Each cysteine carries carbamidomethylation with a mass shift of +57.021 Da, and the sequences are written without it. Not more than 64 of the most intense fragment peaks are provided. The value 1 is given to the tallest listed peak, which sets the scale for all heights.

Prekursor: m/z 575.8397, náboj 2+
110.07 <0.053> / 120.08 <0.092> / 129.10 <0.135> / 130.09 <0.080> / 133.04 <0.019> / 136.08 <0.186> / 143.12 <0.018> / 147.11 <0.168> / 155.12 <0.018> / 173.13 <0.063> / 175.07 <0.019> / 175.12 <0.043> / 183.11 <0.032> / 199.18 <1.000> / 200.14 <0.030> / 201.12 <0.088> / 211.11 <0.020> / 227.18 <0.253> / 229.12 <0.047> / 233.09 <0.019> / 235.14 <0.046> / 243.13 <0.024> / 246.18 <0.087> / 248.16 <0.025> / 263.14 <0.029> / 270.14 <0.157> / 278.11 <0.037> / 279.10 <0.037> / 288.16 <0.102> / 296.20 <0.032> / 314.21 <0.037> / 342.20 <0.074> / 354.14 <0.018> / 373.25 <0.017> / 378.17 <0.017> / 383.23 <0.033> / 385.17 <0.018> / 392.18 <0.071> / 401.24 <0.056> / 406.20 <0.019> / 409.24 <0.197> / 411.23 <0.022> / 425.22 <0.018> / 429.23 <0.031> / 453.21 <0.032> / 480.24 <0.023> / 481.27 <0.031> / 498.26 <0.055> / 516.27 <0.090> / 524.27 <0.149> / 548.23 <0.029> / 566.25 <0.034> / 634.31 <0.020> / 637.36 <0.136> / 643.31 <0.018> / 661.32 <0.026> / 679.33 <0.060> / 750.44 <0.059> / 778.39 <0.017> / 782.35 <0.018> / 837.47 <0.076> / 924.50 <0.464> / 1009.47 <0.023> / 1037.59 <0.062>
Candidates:
#1 LLSSLLDYVK, probability 99%
Modifications: none; Chemical formula: C54H91N11O16; Neutral mass: 1149.665 Da
Annotation: 129.10 -> y1-H2O; 130.09 -> y1-NH3; 136.08 -> imm(Y); 147.11 -> y1; 173.13 -> int LS-CO; 175.07 -> int SS; 183.11 -> int LS-H2O; 199.18 -> a2; 201.12 -> int LS; 227.18 -> b2; 229.12 -> int LD; 235.14 -> int YV-CO; 246.18 -> y2; 263.14 -> int YV; 270.14 -> int LSS-H2O; 279.10 -> int DY; 288.16 -> int LSS; 296.20 -> b3-H2O; 314.21 -> b3; 342.20 -> int LLD; 373.25 -> a4; 378.17 -> int DYV; 383.23 -> b4-H2O; 392.18 -> int LDY; 401.24 -> b4; 409.24 -> y3; 429.23 -> int SLLD; 524.27 -> y4; 637.36 -> y5; 750.44 -> y6; 837.47 -> y7; 924.50 -> y8; 1037.59 -> y9

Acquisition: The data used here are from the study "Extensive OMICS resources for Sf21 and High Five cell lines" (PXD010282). Species listed for the study: Spodoptera frugiperda and Trichoplusia ni. Conditions of this sample: strain: Sf21; material: cells; extract: tryptic peptides, high pH reversed-phase prefractionated; method: MaxQuant Andromeda peak list, HCD FTMS. Digest: trypsin. Fragment peaks have been charge-reduced to 1+ wherever their charge could be determined.